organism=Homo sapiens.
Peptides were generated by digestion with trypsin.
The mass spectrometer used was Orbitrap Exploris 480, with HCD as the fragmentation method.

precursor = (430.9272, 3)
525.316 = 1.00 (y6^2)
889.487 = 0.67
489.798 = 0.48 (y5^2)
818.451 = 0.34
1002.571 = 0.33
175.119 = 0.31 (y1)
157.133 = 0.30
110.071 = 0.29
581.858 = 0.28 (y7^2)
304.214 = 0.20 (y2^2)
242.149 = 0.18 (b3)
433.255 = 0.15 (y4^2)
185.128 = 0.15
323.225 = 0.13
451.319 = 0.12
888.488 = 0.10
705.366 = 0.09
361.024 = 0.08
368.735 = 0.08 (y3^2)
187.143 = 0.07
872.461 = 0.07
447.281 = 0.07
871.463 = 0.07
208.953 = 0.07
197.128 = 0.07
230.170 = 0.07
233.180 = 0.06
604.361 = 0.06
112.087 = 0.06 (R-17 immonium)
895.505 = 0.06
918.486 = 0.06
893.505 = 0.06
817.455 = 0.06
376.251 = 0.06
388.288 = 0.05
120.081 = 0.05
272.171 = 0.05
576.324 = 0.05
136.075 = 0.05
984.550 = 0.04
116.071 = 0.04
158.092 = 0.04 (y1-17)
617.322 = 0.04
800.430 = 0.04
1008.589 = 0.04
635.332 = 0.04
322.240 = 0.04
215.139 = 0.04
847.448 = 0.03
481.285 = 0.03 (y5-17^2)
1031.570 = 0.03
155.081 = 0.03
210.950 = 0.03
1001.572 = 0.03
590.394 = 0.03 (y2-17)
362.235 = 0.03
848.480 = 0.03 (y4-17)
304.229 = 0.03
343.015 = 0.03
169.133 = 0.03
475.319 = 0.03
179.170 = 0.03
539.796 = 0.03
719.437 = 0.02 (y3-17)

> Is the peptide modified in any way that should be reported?
Yes, the peptide is modified: a TMTpro tag on K8.

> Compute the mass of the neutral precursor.
The calculation (m/z − 1.00728) × 3 returns 1289.760 Da.

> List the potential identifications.
1. GALALEEK[TMTpro]R 0.99